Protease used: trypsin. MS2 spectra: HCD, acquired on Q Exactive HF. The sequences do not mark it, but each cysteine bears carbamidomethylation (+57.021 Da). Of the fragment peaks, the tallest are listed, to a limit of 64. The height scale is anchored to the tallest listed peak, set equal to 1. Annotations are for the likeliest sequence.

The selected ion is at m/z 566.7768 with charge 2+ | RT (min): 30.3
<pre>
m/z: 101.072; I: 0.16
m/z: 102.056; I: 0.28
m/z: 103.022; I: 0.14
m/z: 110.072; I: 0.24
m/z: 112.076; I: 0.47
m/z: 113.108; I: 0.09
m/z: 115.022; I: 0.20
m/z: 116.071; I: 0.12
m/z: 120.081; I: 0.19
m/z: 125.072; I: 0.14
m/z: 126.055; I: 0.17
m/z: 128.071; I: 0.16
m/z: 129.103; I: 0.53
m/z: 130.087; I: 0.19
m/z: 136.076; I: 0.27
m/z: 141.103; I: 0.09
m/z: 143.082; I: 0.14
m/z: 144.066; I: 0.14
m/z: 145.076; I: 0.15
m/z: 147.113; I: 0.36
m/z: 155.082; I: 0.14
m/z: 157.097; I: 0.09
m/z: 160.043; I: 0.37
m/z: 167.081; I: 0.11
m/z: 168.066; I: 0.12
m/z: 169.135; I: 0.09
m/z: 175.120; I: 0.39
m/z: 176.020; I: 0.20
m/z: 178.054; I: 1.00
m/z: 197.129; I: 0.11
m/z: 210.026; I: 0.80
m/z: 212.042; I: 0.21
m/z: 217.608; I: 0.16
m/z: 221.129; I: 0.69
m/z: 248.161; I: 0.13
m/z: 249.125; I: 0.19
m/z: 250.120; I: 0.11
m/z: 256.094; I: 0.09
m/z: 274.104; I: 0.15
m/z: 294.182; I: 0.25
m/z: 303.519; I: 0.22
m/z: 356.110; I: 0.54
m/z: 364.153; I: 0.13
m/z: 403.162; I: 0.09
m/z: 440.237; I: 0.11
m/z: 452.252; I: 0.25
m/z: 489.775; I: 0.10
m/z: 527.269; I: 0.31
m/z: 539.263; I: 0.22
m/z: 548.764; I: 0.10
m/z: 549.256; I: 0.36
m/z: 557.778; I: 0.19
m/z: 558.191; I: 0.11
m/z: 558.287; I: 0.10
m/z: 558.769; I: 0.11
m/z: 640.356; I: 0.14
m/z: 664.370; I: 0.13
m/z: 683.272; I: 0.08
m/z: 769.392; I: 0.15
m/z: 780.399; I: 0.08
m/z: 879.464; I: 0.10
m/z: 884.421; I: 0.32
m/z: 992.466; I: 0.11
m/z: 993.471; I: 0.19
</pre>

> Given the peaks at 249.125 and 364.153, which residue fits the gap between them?
The gap amounts to 115.028; the matching residue is aspartate (D) at residue mass 115.027.

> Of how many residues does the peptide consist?
The peptide has 9 residues.

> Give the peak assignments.
175.12 → y1
440.24 → y3
527.27 → y4
640.36 → y5
769.39 → y6
884.42 → y7
249.13 → b2
364.15 → b3
221.13 → a2
557.78 → precursor-H2O²⁺
101.07 → Imm-Q
102.06 → Imm-E
110.07 → Imm-H
120.08 → Imm-F

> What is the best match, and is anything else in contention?
1) TFDEISHQR (secure, 99%)

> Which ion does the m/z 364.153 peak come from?
The peak at m/z 364.153 comes from b3, that is, the first 3 residues (TFD), charge 1+.

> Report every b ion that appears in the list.
b2 and b3.

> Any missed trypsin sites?
No missed sites.